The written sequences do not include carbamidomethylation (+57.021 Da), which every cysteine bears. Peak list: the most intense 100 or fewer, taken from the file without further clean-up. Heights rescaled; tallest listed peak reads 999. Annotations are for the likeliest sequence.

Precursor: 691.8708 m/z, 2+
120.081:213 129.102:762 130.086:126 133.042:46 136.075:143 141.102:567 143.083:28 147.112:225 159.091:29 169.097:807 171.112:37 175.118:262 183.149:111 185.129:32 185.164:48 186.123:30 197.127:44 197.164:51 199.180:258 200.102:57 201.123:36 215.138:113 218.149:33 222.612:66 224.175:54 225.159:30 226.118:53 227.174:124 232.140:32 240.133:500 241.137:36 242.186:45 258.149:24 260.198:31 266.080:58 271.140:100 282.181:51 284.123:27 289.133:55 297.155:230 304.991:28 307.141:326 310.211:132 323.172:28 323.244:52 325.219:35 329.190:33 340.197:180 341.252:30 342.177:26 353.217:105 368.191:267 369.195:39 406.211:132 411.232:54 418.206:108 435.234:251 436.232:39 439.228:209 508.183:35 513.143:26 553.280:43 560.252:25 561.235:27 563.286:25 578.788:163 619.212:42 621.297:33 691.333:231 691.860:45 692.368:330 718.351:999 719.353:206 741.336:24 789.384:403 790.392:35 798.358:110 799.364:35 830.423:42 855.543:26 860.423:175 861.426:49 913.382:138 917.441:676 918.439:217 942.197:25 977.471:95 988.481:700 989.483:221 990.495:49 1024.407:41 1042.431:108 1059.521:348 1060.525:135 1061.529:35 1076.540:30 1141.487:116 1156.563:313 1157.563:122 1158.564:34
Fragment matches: [(175.118, "y1"), (435.234, "y3"), (621.297, "y5"), (718.351, "y6"), (789.384, "y7"), (860.423, "y8"), (917.441, "y9"), (988.481, "y10"), (1059.521, "y11"), (1156.563, "y12"), (578.788, "y12++"), (227.174, "b2"), (418.206, "y3-NH3"), (199.180, "a2"), (200.102, "internal AAG"), (226.118, "internal APG"), (240.133, "internal PAA"), (271.140, "internal AAGA"), (282.181, "internal LPA"), (284.123, "internal PGE"), (297.155, "internal PAAG"), (353.217, "internal LPAA"), (368.191, "internal PAAGA"), (439.228, "internal PAAGAA"), (136.075, "Imm-Y"), (241.137, "internal PAA iso1"), (369.195, "internal PAAGA iso1"), (719.353, "y6 iso1"), (790.392, "y7 iso1"), (861.426, "y8 iso1"), (918.439, "y9 iso1"), (989.483, "y10 iso1"), (1060.525, "y11 iso1"), (1061.529, "y11 iso2"), (1157.563, "y12 iso1"), (1158.564, "y12 iso2")]
Ranked matches: {"LLPAAGAAPGEPYR": "99%"}
Modifications: none
Error: -6.0 ppm
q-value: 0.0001
Source protein: Nibrin (Nbn, Q9R207)
Species: Mus musculus
Precursor neutral mass: 1381.727 Da

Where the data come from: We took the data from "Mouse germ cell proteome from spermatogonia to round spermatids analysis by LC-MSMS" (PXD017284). Species of origin: Mus musculus. The sample: material: male germ cells; fraction: fraction 3. Protein digestion was performed with trypsin. How were the spectra acquired? On Q Exactive HF, using HCD.